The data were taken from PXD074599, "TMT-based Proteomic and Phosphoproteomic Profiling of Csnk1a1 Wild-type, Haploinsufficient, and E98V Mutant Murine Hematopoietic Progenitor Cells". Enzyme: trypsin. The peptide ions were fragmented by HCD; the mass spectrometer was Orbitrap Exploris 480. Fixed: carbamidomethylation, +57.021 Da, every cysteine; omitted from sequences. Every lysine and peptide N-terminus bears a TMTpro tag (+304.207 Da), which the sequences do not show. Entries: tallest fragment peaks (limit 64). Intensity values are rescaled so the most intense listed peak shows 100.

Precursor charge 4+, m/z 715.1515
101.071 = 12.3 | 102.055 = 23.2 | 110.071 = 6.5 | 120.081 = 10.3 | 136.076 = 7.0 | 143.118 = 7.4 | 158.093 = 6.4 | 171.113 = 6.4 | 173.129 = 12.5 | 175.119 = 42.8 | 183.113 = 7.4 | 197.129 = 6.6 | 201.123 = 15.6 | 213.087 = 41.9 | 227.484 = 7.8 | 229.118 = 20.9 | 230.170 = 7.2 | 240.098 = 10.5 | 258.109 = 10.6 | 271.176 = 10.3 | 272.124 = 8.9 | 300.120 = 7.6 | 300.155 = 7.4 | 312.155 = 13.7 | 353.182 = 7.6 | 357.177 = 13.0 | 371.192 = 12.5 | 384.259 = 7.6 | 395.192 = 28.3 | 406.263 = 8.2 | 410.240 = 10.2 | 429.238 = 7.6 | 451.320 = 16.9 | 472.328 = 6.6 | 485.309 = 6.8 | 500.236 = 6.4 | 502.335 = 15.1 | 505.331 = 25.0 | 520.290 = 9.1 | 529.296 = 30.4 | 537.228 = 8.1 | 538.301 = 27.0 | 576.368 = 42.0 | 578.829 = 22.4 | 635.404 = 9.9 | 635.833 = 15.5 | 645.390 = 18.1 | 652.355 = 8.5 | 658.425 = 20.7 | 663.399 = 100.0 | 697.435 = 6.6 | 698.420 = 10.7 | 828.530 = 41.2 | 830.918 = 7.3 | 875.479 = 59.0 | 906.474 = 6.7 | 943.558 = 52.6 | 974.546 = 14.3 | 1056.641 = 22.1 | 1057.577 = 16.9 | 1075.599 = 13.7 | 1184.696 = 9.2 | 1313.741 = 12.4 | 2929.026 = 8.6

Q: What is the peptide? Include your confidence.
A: TVASPDVTVEAAVEQIDIGGVTLLR
Chance of being right: 0.99
Alternatives: none

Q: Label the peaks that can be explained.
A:
- 175.119: y1
- 502.335: y4
- 658.425: y6
- 828.530: y8
- 943.558: y9
- 1056.641: y10
- 1184.696: y11
- 1313.741: y12
- 406.263: b1
- 505.331: b2
- 576.368: b3
- 663.399: b4
- 875.479: b6
- 974.546: b7
- 1075.599: b8
- 158.093: y1-17
- 271.176: y2-17
- 384.259: y3-17
- 485.309: y4-17
- 697.435: y7-18
- 698.420: y7-17
- 645.390: b4-18
- 1057.577: b8-18
- 635.404: a4
- 143.118: internal VA-28
- 171.113: internal VA
- 173.129: internal VT-28
- 183.113: internal VT-18
- 201.123: internal VT
- 213.087: internal PD
- 229.118: internal VE
- 240.098: internal EQ-18
- 258.109: internal EQ
- 272.124: internal EAA
- 300.120: internal SPD
- 300.155: internal VEA
- 312.155: internal PDV
- 353.182: internal EQI-18
- 357.177: internal VEQ
- 371.192: internal EQI
- 429.238: internal VTVE
- 101.071: Imm-Q
- 102.055: Imm-E

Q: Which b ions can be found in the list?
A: b1, b2, b3, b4, b6, b7 and b8.

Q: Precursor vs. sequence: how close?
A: The m/z should be 715.1515 in theory, so the error is 0.0 ppm.

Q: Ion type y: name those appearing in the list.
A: y1, y4, y6, y8, y9, y10, y11 and y12.